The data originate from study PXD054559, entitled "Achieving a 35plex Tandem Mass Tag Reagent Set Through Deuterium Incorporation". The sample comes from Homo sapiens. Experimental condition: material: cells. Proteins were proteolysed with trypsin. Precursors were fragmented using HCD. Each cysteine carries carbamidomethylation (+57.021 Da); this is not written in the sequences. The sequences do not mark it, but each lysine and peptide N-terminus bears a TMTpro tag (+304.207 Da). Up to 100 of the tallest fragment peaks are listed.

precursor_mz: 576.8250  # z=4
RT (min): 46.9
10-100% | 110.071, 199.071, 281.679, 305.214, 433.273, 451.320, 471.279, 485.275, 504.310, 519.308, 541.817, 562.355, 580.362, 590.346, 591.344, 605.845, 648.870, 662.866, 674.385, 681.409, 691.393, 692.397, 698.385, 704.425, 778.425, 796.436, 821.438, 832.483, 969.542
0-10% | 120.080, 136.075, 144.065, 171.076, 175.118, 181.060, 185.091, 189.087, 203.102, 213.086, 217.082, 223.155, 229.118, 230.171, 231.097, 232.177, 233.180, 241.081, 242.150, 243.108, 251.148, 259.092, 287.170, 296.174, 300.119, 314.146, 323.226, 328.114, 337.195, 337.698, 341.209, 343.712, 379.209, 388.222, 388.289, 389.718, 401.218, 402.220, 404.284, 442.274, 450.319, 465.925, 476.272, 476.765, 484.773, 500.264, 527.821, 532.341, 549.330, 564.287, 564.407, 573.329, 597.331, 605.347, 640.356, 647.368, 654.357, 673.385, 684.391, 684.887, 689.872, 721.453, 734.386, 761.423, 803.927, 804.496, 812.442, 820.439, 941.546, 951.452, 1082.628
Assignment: QASIQHIQNAIDTEK - secure
Modified residues: only the fixed ones
Precursor mass error: -0.9 ppm
Matched intensity: 73%
Backbone bonds with an ion: 14 of 14
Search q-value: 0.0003
Protein's organism: Homo sapiens
Order not shown by the fragments: none
Identified fragments:
imm H	110.071
internal DT-CO	189.087
internal DT-H2O	199.071
internal TE-CO	203.102
internal TE-H2O	213.086
internal DT	217.082
internal HI-CO	223.155
internal ID	229.118
internal TE	231.097
internal IQ	242.150
internal QN	243.108
internal HI	251.148
y_2-H2O^2	281.679
tag ion	305.214
internal QNA	314.146
y_3^2	341.209
internal IQH	379.209
y_4-H2O^2	389.718
b_1	433.273
y_1	451.320
b_6-H2O^2	476.272
b_6-NH3^2	476.765
b_6^2	485.275
b_2	504.310
b_7^2	541.817
y_2-H2O	562.355
b_3-H2O	573.329
y_2	580.362
b_3	591.344
b_8-NH3^2	597.331
b_8^2	605.845
b_9-NH3^2	654.357
b_9^2	662.866
y_3	681.409
b_10-NH3^2	689.872
b_10^2	698.385
b_4	704.425
y_4-H2O	778.425
y_4	796.436
b_12-NH3^2	803.927
b_12^2	812.442
b_5	832.483
a_6	941.546
b_6	969.542
b_7	1082.628